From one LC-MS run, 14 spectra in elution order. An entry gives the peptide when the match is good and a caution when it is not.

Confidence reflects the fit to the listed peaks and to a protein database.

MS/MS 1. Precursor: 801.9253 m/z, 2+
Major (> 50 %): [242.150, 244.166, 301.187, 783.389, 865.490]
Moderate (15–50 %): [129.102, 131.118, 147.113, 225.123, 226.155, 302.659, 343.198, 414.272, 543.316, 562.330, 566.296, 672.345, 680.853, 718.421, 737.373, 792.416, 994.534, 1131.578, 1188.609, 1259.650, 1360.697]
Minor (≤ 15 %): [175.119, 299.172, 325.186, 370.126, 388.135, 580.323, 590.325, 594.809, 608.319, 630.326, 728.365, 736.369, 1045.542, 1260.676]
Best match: LQTAGHEFGVTTGRK selected as M+1 [confident, 99%]
Modified residues: none; Share of listed intensity explained: 56%; Species: Echinococcus multilocularis; Observed mass: 1601.836 Da (M+1 peak); Order taken from the database: L1-Q2, G9-V10, T11-R14
Peak assignments: y1+ (147.113), y5+ (562.330), y7+ (718.421), y8+ (865.490), y9+ (994.534), y10+ (1131.578), y10++ (566.296), y11+ (1188.609), y11++ (594.809), y12+ (1259.650), y12++ (630.326), y13+ (1360.697), y13++ (680.853), b2+ (242.150), b3+ (343.198), b6+ (608.319), b14++ (728.365), y1-H2O+ (129.102), y13-NH3++ (672.345), y14-NH3++ (736.369), b2-NH3+ (225.123), b3-H2O+ (325.186), a6+ (580.323), precursor-H2O++ (792.416)

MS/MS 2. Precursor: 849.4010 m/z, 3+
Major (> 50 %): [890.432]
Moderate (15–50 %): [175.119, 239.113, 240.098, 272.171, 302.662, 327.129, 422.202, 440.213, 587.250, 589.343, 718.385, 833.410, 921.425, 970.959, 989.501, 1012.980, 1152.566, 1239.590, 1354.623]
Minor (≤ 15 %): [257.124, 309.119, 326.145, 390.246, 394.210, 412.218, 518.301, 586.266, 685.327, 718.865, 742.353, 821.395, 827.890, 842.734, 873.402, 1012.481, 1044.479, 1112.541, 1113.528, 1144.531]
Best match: QQSIM[+15.9949]VGMGNKDSYVGDEAQSKR selected as M+2 [confident, 99%]
Modified residues: oxidation on M5; Share of listed intensity explained: 84%; Species: Echinococcus multilocularis; Observed mass: 2545.181 Da (M+2 peak); Order taken from the database: S3-I4, G7-K11, S21-K22
Peak assignments: y1+ (175.119), y3+ (390.246), y4+ (518.301), y5+ (589.343), y6+ (718.385), y7+ (833.410), y8+ (890.432), y9+ (989.501), y10+ (1152.566), y11+ (1239.590), y12+ (1354.623), y17++ (921.425), y18++ (970.959), y19++ (1044.479), y21++ (1144.531), b2+ (257.124), b15++ (827.890), y19-CH4SO++ (1012.481), y21-CH4SO++ (1112.541), b2-H2O+ (239.113), b2-NH3+ (240.098), b3-H2O+ (326.145), b3-NH3+ (327.129), b4-NH3+ (440.213), b5-H2O+ (586.266), b5-NH3+ (587.250), b6-H2O+ (685.327), b7-H2O+ (742.353), b8-H2O+ (873.402), precursor-H2O+++ (842.734), y19-CH4SO++ 13C (1012.980)

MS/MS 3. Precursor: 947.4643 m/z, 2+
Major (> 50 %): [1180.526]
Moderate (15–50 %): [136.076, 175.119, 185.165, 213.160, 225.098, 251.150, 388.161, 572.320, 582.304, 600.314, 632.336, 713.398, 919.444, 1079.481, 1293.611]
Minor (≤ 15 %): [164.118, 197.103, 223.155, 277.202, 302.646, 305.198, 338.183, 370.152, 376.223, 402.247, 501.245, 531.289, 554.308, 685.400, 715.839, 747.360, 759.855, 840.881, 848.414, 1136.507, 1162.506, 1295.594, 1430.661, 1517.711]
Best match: VIYSHITC[+57.0215]ATDTENIR selected as M+1 [confident, 99%]
Modified residues: carbamidomethylation on C8; Share of listed intensity explained: 92%; Species: Echinococcus multilocularis; Observed mass: 1892.914 Da (M+1 peak); Order taken from the database: V1-I2, N14-I15
Peak assignments: y1+ (175.119), y3+ (402.247), y4+ (531.289), y5+ (632.336), y6+ (747.360), y7+ (848.414), y8+ (919.444), y9+ (1079.481), y10+ (1180.526), y11+ (1293.611), y12+ (1430.661), y12++ (715.839), y13+ (1517.711), y14++ (840.881), b2+ (213.160), b3+ (376.223), b5+ (600.314), b6+ (713.398), y10-H2O+ (1162.506), b5-H2O+ (582.304), a2+ (185.165), a5+ (572.320), a6+ (685.400), internal-SH-CO (197.103), internal-HI-CO (223.155), internal-SH (225.098), internal-HI (251.150), internal-SHI (338.183), internal-YSH-H2O (370.152), internal-YSH (388.161), internal-IYSH (501.245), Imm-Y (136.076)

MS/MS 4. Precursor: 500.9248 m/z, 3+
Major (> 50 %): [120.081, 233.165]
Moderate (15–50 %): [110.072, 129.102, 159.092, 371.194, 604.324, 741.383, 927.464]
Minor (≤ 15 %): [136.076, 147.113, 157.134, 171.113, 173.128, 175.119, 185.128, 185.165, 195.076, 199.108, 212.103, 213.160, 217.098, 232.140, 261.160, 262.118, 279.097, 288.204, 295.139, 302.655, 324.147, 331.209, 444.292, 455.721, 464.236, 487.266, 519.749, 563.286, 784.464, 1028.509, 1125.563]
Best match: LFNPTWHC[+57.0215]IVGR selected as M+1 [confident, 99%]
Modified residues: carbamidomethylation on C8; Share of listed intensity explained: 82%; Observed mass: 1499.753 Da (M+1 peak); Order taken from the database: L1-F2
Peak assignments: y1+ (175.119), y2+ (232.140), y3+ (331.209), y4+ (444.292), y5+ (604.324), y6+ (741.383), y6++ (371.194), y7+ (927.464), y7++ (464.236), y8+ (1028.509), y9+ (1125.563), y9++ (563.286), b2+ (261.160), y7-NH3++ (455.721), a2+ (233.165), internal-PT-CO (171.113), internal-IV-CO (185.165), internal-PT (199.108), internal-NP (212.103), internal-IV (213.160), internal-FN (262.118), internal-WH (324.147), Imm-H (110.072), Imm-F (120.081), Imm-W (159.092)

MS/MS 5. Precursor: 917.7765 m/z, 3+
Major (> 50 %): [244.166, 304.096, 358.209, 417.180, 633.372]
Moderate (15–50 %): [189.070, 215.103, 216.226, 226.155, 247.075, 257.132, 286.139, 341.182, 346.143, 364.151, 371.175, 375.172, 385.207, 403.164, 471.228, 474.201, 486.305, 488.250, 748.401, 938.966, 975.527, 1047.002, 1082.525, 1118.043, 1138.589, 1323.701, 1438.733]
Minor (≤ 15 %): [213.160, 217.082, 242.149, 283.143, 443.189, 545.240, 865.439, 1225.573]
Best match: IGMDVAASEFYQDGKYNLDFKNPK selected as M+1 [confident, 99%]
Modified residues: none; Share of listed intensity explained: 81%; Species: Echinococcus multilocularis; Observed mass: 2750.308 Da (M+1 peak); Order taken from the database: I1-D4, S8-E9, Y11-Q12, G14-K15, N17-L18, P23-K24
Peak assignments: y2+ (244.166), y3+ (358.209), y4+ (486.305), y5+ (633.372), y6+ (748.401), y8+ (975.527), y9+ (1138.589), y11+ (1323.701), y12+ (1438.733), y14++ (865.439), y15++ (938.966), y17++ (1047.002), y18++ (1082.525), y19++ (1118.043), b4+ (417.180), y2-H2O+ (226.155), y3-NH3+ (341.182), internal-GM (189.070), internal-DV (215.103), internal-SE (217.082), internal-VAA (242.149), internal-MD (247.075), internal-DVA (286.139), internal-GMD (304.096), internal-MDV (346.143), internal-SEF (364.151), internal-GMDV (403.164)

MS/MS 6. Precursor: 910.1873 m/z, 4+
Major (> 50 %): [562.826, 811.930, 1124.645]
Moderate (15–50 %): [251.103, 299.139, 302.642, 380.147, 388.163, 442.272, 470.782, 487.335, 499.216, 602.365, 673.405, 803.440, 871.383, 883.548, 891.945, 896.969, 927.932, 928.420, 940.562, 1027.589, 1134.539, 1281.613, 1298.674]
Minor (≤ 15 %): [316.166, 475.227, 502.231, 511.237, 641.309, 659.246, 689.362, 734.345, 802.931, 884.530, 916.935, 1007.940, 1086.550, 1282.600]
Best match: FNGGGHINHSIFWC[+57.0215]NLC[+57.0215]PTGGGEPSGPLADAIKR selected as M+1 [probable, 90%]
Modified residues: carbamidomethylation on C14 and carbamidomethylation on C17; Share of listed intensity explained: 68%; Species: Echinococcus multilocularis; Observed mass: 3636.720 Da (M+1 peak); Order taken from the database: F1-S10, C14-N15, P18-E23, P27-L28, A31-R34
Peak assignments: y4+ (487.335), y5+ (602.365), y6+ (673.405), y8+ (883.548), y8++ (442.272), y9+ (940.562), y9++ (470.782), y10+ (1027.589), y11+ (1124.645), y11++ (562.826), y17++ (811.930), y18++ (891.945), b10++ (511.237), b11+ (1134.539), b12+ (1281.613), b12++ (641.309), b13++ (734.345), b15++ (871.383), b16++ (927.932), b17++ (1007.940), y17-H2O++ (802.931), b10-H2O++ (502.231), internal-C[+57.0215]NL (388.163), internal-PTGGGE (499.216)

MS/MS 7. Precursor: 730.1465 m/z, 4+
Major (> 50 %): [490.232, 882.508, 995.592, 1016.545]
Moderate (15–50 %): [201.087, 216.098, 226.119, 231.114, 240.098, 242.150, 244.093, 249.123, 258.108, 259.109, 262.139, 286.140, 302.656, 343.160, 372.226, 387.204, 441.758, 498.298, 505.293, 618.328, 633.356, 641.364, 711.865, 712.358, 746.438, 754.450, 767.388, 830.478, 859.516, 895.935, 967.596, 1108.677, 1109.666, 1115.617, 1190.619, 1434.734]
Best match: LLREELQLLQEQGSYVGEVIKPMDK selected as M+2 [confident, 98%]
Modified residues: none; Share of listed intensity explained: 61%; Species: Echinococcus multilocularis; Observed mass: 2916.557 Da (M+2 peak); Order taken from the database: L1-E5, Q10-Q12, G13-Y15, G17-E18, V19-I20, P22-M23, D24-K25
Peak assignments: y2+ (262.139), y4+ (490.232), y5+ (618.328), y7+ (830.478), y9+ (1016.545), y10+ (1115.617), y13++ (711.865), b5+ (641.364), b6+ (754.450), b7+ (882.508), b7++ (441.758), b8+ (995.592), b8++ (498.298), b9+ (1108.677), y14-NH3++ (767.388), y16-NH3++ (895.935), a8+ (967.596), internal-QE-H2O (240.098), internal-LQ (242.150), internal-QE (258.108), internal-VGE (286.140)

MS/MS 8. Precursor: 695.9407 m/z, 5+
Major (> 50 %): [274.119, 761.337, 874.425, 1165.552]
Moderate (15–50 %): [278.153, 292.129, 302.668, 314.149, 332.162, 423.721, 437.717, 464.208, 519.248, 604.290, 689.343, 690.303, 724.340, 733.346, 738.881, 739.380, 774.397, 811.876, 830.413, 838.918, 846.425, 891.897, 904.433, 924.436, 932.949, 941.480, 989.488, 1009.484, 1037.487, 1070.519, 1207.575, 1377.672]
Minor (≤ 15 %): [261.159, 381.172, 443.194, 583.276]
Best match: FRC[+57.0215]PEALYQPSFLGMEAVGIHETTFNSIMK selected as M+2 [confident, 99%]
Modified residues: carbamidomethylation on C3; Share of listed intensity explained: 84%; Species: Echinococcus multilocularis; Observed mass: 3474.667 Da (M+2 peak); Order taken from the database: F1-C3, P4-E5, P10-F12, G19-I20, F25-I28, M29-K30
Peak assignments: y2+ (278.153), y6+ (739.380), y8+ (941.480), y9+ (1070.519), y10+ (1207.575), y10++ (604.290), y12+ (1377.672), y12++ (689.343), y13++ (738.881), y14++ (774.397), y15++ (838.918), y16++ (904.433), y17++ (932.949), y18++ (989.488), b3+ (464.208), b5+ (690.303), b6+ (761.337), b6++ (381.172), b7+ (874.425), b7++ (437.717), b8+ (1037.487), b8++ (519.248), b9+ (1165.552), b9++ (583.276), y8-NH3+ (924.436), y15-NH3++ (830.413), a6+ (733.346), a7+ (846.425), internal-FL (261.159), internal-YQ (292.129), internal-PSF-H2O (314.149), internal-PSF (332.162)

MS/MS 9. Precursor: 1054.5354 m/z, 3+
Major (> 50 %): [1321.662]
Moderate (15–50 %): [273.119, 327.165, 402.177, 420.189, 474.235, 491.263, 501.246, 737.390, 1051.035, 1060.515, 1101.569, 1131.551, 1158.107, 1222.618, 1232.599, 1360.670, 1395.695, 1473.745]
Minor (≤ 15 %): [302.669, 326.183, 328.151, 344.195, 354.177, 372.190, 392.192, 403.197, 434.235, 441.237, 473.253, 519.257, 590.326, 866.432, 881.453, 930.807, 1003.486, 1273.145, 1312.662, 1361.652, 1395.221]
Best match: VGSGAFPTELTGELAEKLQTAGHEFGVTTGR selected as M+1 [confident, 99%]
Modified residues: none; Share of listed intensity explained: 74%; Species: Echinococcus multilocularis; Observed mass: 3160.584 Da (M+1 peak); Order taken from the database: V1-A5, G12-K17, G26-V27, T28-R31
Peak assignments: y4+ (434.235), y6+ (590.326), y7+ (737.390), y8+ (866.432), y9+ (1003.486), y11+ (1131.551), y12+ (1232.599), y13+ (1360.670), y14+ (1473.745), y21++ (1101.569), y22++ (1158.107), y23++ (1222.618), y24++ (1273.145), y25++ (1321.662), y26++ (1395.221), b5+ (372.190), b6+ (519.257), b11+ (1060.515), b21++ (1051.035), y25-H2O++ (1312.662), b5-H2O+ (354.177), b6-H2O+ (501.246), a5+ (344.195), a6+ (491.263), internal-GSGA (273.119), internal-PTE (328.151), internal-PTEL (441.237)

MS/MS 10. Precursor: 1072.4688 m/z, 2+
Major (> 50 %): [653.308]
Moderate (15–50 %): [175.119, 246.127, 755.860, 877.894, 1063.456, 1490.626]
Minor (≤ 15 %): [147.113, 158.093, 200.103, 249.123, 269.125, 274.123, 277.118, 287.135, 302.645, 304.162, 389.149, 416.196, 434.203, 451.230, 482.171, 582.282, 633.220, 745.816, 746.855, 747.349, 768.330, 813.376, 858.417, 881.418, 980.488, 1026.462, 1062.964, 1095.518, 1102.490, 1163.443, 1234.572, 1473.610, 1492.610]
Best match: C[+57.0215]LDEDQMRDVIDAMFER selected as M+1 [confident, 99%]
Modified residues: carbamidomethylation on C1; Share of listed intensity explained: 87%; Species: Echinococcus multilocularis; Observed mass: 2142.923 Da (M+1 peak); Order taken from the database: C1-L2, Q6-R8, A13-M14
Peak assignments: y1+ (175.119), y2+ (304.162), y3+ (451.230), y5+ (653.308), y6+ (768.330), y7+ (881.418), y8+ (980.488), y9+ (1095.518), y12++ (755.860), y13++ (813.376), y14++ (877.894), b2+ (274.123), b3+ (389.149), b5+ (633.220), b9+ (1163.443), b12+ (1490.626), b12++ (745.816), y1-NH3+ (158.093), y2-NH3+ (287.135), y3-NH3+ (434.203), y12-H2O++ (746.855), y12-NH3++ (747.349), b12-NH3+ (1473.610), a2+ (246.127), precursor-H2O++ (1062.964), precursor-NH3++ (1063.456), internal-FE-CO (249.123), internal-FE (277.118)

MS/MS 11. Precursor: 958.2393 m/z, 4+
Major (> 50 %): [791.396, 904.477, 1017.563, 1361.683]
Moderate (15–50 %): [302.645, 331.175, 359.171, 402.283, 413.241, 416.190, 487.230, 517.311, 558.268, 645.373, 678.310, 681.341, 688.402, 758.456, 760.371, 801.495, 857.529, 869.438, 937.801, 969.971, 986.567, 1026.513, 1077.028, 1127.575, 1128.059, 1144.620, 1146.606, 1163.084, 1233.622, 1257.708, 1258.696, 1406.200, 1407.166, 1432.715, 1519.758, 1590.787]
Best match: SEKFDALLIPGGFGAATTLSNFASAGASC[+57.0215]EVLQDVKR selected as M+2 [confident, 99%]
Modified residues: carbamidomethylation on C29; Share of listed intensity explained: 76%; Species: Echinococcus multilocularis; Observed mass: 3828.928 Da (M+2 peak); Order taken from the database: S1-A6, P10-A15, S20-N21, G26-A27, V35-R37
Peak assignments: y3+ (402.283), y4+ (517.311), y5+ (645.373), y6+ (758.456), y7+ (857.529), y8+ (986.567), y9+ (1146.606), y10+ (1233.622), y12+ (1361.683), y12++ (681.341), y13+ (1432.715), y14+ (1519.758), y14++ (760.371), y15+ (1590.787), y16++ (869.438), y18++ (969.971), y19++ (1026.513), y20++ (1077.028), y21++ (1127.575), y22++ (1163.084), y28++ (1406.200), y28+++ (937.801), b6+ (678.310), b7+ (791.396), b8+ (904.477), b9+ (1017.563), internal-PGGF (359.171), internal-DALL (413.241), internal-PGGFGA (487.230)

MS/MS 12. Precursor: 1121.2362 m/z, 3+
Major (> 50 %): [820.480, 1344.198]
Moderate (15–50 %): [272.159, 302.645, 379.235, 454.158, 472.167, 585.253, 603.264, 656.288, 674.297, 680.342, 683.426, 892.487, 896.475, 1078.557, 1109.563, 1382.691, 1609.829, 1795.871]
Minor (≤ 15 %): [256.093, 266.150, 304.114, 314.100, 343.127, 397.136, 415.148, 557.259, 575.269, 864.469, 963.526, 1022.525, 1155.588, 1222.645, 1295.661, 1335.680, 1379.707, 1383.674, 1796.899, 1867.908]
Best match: ESDTGLAPPALWDLVADKVC[+57.0215]LSSDHPLQVAR selected as M+1 [probable, 90%]
Modified residues: carbamidomethylation on C20; Share of listed intensity explained: 63%; Species: Echinococcus multilocularis; Observed mass: 3360.687 Da (M+1 peak); Order taken from the database: E1-L6, P9-D17, K18-V19, S23-D24, P26-R31
Peak assignments: y6+ (683.426), y7+ (820.480), y9+ (1022.525), y10+ (1109.563), y11+ (1222.645), y12+ (1382.691), y14+ (1609.829), y23++ (1295.661), y24++ (1344.198), y25++ (1379.707), b6+ (603.264), b7+ (674.297), y24-NH3++ (1335.680), b3-H2O+ (314.100), b4-H2O+ (415.148), b5-H2O+ (472.167), b6-H2O+ (585.253), b7-H2O+ (656.288), a3+ (304.114), internal-APP (266.150), internal-TGL (272.159), internal-LAPP (379.235)

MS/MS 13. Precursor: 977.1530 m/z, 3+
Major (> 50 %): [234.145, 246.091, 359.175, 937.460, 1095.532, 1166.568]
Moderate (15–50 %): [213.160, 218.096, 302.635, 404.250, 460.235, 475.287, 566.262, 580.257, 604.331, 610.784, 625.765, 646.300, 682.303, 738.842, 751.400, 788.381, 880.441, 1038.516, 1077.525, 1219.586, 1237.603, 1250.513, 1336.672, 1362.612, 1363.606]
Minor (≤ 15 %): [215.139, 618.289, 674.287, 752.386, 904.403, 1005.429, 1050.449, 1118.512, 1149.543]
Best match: NM[+15.9949]ITGTSQADC[+57.0215]AILVVAAGTGEFEAGISK selected as M+2 [probable, 85%]; else something unlisted [unlikely, 15%]
Modified residues: oxidation on M2 and carbamidomethylation on C11; Share of listed intensity explained: 52%; Observed mass: 2928.437 Da (M+2 peak); Order taken from the database: N1-V15, G26-I27, S28-K29
Peak assignments: y2+ (234.145), y4+ (404.250), y5+ (475.287), y6+ (604.331), y7+ (751.400), y8+ (880.441), y9+ (937.460), y10+ (1038.516), y11+ (1095.532), y12+ (1166.568), y13+ (1237.603), y14+ (1336.672), y9-H2O++ (460.235), y11-H2O+ (1077.525), y12-NH3+ (1149.543), y13-H2O+ (1219.586), internal-LV (213.160), internal-IT (215.139)

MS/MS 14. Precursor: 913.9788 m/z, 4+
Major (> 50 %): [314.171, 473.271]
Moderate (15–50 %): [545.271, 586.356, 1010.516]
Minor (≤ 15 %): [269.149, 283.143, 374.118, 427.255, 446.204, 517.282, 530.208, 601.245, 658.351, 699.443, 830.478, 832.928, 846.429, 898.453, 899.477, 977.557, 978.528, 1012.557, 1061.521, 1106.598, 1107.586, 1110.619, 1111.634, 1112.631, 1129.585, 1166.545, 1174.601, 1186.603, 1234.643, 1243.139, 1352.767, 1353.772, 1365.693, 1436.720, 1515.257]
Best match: DVVLPVPSFNVLNGGSHAGNKLAMQEFMILPTGAK selected as M+1 [possible, 45%]; else DVVLPVPSFN[+0.9840]VLNGGSHAGNKLAMQEFMILPTGAK [unlikely, 35%]; else something unlisted [unlikely, 20%]
The extra dalton could be deamidation or an isotope peak.
Species: Echinococcus multilocularis; Observed mass: 3651.886 Da (M+1 peak)
Peak assignments (best match): y5+ (473.271), y6+ (586.356), y7+ (699.443), y8+ (830.478), y9+ (977.557), y10+ (1106.598), y11+ (1234.643), y12+ (1365.693), y13+ (1436.720), y22++ (1129.585), y23++ (1186.603), y24++ (1243.139), y29++ (1515.257), y29+++ (1010.516), b3+ (314.171), b4+ (427.255), internal-PSFN (446.204), internal-PSFNV (545.271)

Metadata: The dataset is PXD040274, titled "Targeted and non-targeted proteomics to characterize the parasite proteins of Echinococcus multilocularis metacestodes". The biological material was derived from Echinococcus multilocularis. Experimental condition: material: metacestode vesicle tissue; method: nanoLC C18, Q Exactive, data-dependent label-free. Enzyme: trypsin. For these spectra the fragmentation method was HCD.